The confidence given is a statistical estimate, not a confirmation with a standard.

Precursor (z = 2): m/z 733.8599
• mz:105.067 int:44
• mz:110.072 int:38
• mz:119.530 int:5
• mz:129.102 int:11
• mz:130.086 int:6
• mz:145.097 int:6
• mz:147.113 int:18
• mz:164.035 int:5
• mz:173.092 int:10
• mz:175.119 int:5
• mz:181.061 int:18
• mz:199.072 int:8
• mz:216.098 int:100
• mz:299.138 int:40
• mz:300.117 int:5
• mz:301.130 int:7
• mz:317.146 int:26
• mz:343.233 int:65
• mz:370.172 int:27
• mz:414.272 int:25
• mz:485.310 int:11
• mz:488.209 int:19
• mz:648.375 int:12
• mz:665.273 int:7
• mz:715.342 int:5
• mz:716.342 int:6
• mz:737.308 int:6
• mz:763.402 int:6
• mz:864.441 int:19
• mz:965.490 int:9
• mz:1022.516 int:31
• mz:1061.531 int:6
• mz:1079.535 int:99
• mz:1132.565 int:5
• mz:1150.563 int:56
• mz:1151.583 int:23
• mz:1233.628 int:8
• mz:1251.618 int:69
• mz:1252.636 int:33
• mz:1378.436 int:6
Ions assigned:
| m/z | ion |
|---|---|
| 147.113 | y1 +K |
| 343.233 | y3 +PV |
| 414.272 | y4 +A |
| 485.310 | y5 +A |
| 648.375 | y6 +Y |
| 763.402 | y7 +D |
| 864.441 | y8 +T |
| 965.490 | y9 +T |
| 1022.516 | y10 +G |
| 1079.535 | y11 +G |
| 129.102 | y1-H2O |
| 130.086 | y1-NH3 |
| 1061.531 | y11-H2O |
| 370.172 | b3-H2O |
| 216.098 | internal GGT |
| 317.146 | internal GGTT |
Potential peptides:
  [Carbamyl]-KTDGGTTDYAAPVK (0.95)
PTMs: carbamylation on the N-terminus; Theoretical neutral mass: 1465.7049 Da; Precursor error: +0.2 ppm; Matched intensity: 52%; Bonds covered: 10 of 13; Organism: Homo sapiens; Order taken from the database: K1-D3, P12-V13

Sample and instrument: The material is from Homo sapiens. Fragmentation mode: HCD.